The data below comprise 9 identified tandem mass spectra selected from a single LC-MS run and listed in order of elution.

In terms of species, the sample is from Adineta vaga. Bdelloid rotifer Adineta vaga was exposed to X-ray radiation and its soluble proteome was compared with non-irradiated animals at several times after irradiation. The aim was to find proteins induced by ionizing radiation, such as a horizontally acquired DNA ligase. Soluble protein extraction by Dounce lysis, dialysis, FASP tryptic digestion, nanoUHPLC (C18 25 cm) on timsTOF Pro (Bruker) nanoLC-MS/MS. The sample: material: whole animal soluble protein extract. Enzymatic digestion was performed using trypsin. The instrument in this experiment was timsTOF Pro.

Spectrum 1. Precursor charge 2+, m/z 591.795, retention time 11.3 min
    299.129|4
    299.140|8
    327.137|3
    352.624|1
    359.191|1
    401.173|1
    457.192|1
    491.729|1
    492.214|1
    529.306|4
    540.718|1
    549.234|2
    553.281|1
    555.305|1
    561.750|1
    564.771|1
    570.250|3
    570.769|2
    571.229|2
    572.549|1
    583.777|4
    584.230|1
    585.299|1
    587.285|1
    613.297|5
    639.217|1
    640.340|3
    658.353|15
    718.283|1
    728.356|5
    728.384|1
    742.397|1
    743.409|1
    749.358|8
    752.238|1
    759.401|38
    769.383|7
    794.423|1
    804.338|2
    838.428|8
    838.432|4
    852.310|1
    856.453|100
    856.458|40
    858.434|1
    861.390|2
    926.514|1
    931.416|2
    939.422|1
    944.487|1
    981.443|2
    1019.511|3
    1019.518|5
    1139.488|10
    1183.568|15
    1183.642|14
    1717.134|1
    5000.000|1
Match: YYPTEERPK (0.99)
Peak labels:
529.306  y4
658.353  y5
759.401  y6
856.453  y7
1019.518  y8
327.137  b2
939.422  b7
640.340  y5-18
299.140  a2
457.192  int(PTEE)
613.297  int(PTEER)

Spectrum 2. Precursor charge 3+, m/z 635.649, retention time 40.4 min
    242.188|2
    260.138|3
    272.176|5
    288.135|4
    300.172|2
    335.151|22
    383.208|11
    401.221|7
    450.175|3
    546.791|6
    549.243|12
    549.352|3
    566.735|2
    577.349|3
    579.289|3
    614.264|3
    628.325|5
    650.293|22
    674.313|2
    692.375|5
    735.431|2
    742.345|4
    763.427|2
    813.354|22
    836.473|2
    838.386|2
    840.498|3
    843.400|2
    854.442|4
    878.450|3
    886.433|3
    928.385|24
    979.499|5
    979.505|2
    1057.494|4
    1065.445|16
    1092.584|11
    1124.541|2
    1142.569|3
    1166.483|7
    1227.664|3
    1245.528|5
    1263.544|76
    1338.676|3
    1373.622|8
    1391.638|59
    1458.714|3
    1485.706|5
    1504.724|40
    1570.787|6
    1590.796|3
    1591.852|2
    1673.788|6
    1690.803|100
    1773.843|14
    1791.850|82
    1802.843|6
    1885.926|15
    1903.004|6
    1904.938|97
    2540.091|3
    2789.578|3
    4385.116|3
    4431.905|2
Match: ITWLKPTHDYTVDC[Carbamidomethyl]R (0.99)
Peak labels:
335.151  y2
450.175  y3
549.243  y4
650.293  y5
813.354  y6
928.385  y7
1065.445  y8
1166.483  y9
1263.544  y10
1391.638  y11
1504.724  y12
1690.803  y13
1791.850  y14
401.221  b3
840.498  b7
1092.584  b9
546.791  b9(2+)
628.325  b10(2+)
1570.787  b13
1245.528  y10-18
1373.622  y11-18
1673.788  y13-17
1773.843  y14-18
383.208  b3-18
1338.676  b11-18
1904.938  precursor
242.188  int(LK)
260.138  int(TW-28)
272.176  int(WL-28)
288.135  int(TW)
300.172  int(WL)

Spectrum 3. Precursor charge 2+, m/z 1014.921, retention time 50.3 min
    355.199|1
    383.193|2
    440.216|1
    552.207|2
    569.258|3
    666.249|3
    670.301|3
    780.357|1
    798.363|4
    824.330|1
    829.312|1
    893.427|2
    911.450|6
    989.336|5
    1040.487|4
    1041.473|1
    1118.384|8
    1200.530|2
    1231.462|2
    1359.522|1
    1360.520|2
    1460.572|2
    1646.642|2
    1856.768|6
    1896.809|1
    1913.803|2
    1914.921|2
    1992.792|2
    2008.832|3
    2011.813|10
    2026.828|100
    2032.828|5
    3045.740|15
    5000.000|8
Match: DGPLGETQLEC[Carbamidomethyl]YNC[Carbamidomethyl]GC[Carbamidomethyl]R (0.99)
Peak labels:
552.207  y4
666.249  y5
829.312  y6
989.336  y7
1118.384  y8
1231.462  y9
1359.522  y10
1460.572  y11
1646.642  y13
1856.768  y15
1913.803  y16
383.193  b4
440.216  b5
569.258  b6
670.301  b7
798.363  b8
911.450  b9
1040.487  b10
1200.530  b11
780.357  b8-18
893.427  b9-18
355.199  a4

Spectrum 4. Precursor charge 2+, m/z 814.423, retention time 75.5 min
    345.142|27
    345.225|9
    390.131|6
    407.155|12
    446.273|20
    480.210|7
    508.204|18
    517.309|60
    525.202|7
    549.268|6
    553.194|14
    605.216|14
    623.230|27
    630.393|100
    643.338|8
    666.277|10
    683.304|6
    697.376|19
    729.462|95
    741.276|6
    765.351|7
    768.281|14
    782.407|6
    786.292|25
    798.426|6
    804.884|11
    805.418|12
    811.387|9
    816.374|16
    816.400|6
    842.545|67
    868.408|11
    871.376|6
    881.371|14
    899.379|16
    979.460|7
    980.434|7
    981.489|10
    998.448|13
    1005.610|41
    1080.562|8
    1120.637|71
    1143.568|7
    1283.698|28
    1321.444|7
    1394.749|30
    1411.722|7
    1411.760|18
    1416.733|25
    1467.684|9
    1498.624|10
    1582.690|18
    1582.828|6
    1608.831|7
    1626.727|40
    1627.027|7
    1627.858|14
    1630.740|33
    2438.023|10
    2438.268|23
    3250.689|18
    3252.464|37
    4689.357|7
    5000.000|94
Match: SEQYDYLVLATGLR (0.99)
Peak labels:
345.225  y3
446.273  y4
517.309  y5
630.393  y6
729.462  y7
842.545  y8
1005.610  y9
1120.637  y10
1283.698  y11
1411.760  y12
345.142  b3
508.204  b4
623.230  b5
786.292  b6
899.379  b7
998.448  b8
697.376  y12-18(2+)
605.216  b5-18
768.281  b6-18
881.371  b7-18
980.434  b8-18
480.210  a4
805.418  precursor-18(2+)
407.155  int(QYD)

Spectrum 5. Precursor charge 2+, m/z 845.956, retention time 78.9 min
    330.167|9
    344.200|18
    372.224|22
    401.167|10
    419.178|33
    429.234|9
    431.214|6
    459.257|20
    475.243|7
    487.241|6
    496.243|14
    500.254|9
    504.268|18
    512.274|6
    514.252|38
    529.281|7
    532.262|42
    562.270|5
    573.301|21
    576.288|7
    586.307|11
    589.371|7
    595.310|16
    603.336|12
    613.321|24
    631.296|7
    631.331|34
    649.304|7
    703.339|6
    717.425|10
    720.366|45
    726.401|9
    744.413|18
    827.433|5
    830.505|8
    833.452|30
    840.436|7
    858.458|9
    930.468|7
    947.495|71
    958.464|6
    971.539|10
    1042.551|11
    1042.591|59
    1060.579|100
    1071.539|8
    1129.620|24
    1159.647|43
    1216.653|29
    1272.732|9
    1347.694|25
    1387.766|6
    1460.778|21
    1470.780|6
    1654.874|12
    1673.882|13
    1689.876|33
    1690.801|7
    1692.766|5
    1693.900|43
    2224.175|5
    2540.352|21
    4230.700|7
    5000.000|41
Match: TTTDLVLNLFNSPQK (0.99)
Peak labels:
372.224  y3
459.257  y4
573.301  y5
720.366  y6
833.452  y7
947.495  y8
1060.579  y9
1159.647  y10
1272.732  y11
1387.766  y12
419.178  b4
532.262  b5
631.331  b6
744.413  b7
858.458  b8
971.539  b9
703.339  y6-17
930.468  y8-17
401.167  b4-18
514.252  b5-18
613.321  b6-18
726.401  b7-18
504.268  a5
603.336  a6
330.167  int(TDL)
429.234  int(TDLV)
431.214  int(TTDL)

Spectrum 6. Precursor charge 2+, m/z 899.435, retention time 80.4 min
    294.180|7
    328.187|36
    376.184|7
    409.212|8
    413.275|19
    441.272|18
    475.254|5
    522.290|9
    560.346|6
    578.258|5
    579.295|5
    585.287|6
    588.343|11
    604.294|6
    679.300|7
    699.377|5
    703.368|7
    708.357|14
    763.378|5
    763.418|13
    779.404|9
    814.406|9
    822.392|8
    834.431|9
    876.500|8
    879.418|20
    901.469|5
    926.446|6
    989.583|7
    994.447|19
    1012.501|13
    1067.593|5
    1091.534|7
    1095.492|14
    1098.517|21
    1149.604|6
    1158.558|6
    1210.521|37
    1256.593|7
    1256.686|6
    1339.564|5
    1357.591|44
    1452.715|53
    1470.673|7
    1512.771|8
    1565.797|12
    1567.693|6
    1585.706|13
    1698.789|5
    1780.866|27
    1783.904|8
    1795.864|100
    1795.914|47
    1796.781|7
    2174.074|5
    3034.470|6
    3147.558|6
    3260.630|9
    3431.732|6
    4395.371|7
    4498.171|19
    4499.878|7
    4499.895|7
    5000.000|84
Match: VIDIFDTDGNGEIDFK (0.99)
Peak labels:
294.180  y2
409.212  y3
522.290  y4
708.357  y6
822.392  y7
879.418  y8
994.447  y9
1095.492  y10
1210.521  y11
1357.591  y12
679.300  y12(2+)
1470.673  y13
1585.706  y14
1698.789  y15
328.187  b3
441.272  b4
588.343  b5
703.368  b6
1339.564  y12-18
1567.693  y14-18
413.275  a4
560.346  a5
376.184  int(DIF)

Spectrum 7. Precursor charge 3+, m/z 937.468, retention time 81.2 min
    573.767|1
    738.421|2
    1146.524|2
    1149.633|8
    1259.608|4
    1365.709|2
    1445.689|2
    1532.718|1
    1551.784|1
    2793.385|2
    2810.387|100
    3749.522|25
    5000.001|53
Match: RPIQEMEFDLWSEPDAKPVFTFK (0.90)
Peak labels:
738.421  y6
1149.633  y10
1365.709  y12
1551.784  y13
1146.524  b9
573.767  b9(2+)
1259.608  b10
1445.689  b11
1532.718  b12
2810.387  precursor

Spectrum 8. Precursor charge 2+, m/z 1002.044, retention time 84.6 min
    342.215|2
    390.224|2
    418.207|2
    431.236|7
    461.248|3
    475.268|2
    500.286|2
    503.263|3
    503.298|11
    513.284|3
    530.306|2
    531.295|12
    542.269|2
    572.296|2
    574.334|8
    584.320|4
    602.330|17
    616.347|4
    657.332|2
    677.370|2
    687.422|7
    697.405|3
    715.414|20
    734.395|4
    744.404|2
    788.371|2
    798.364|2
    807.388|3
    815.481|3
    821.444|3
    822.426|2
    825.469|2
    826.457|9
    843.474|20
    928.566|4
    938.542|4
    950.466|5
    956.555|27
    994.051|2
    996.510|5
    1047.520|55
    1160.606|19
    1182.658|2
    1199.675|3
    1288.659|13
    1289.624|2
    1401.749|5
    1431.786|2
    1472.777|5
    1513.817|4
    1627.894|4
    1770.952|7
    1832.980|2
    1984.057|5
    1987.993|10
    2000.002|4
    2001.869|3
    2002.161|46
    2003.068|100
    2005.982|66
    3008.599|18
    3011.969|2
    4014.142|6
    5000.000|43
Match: LGGFGVALQLPESGFVQAGR (0.99)
Peak labels:
431.236  y4
530.306  y5
677.370  y6
734.395  y7
950.466  y9
1047.520  y10
1160.606  y11
1288.659  y12
1401.749  y13
1472.777  y14
1832.980  y18
531.295  b6
602.330  b7
715.414  b8
843.474  b9
956.555  b10
1182.658  b12
572.296  y11-17(2+)
513.284  b6-18
584.320  b7-18
697.405  b8-18
825.469  b9-18
826.457  b9-17
938.542  b10-18
503.298  a6
574.334  a7
687.422  a8
815.481  a9
928.566  a10
2003.068  precursor

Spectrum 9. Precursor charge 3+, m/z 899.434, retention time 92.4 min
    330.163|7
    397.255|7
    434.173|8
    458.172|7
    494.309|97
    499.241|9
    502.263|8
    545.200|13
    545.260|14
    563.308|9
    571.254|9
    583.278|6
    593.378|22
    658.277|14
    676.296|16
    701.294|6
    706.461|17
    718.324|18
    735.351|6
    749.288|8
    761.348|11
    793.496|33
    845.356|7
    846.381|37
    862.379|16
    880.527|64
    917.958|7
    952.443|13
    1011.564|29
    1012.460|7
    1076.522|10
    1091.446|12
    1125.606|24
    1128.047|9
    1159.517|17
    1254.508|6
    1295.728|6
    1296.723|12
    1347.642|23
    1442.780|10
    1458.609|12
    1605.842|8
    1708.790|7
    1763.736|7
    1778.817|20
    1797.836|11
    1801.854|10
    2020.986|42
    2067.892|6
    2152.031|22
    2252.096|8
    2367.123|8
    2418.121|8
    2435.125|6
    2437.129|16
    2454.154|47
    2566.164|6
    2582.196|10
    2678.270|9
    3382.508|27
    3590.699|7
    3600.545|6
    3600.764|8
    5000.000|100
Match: IESNTMWNDYFGLNMSPLVSHIK (0.99)
Peak labels:
397.255  y3
793.496  y7
880.527  y8
1011.564  y9
1125.606  y10
563.308  y10(2+)
1442.780  y13
1605.842  y14
917.958  y16(2+)
2020.986  y17
2152.031  y18
1076.522  y18(2+)
2367.123  y20
2454.154  y21
330.163  b3
545.260  b5
676.296  b6
862.379  b7
1091.446  b9
1254.508  b10
1458.609  b12
2566.164  y22-17
845.356  b7-17
434.173  int(SNTM)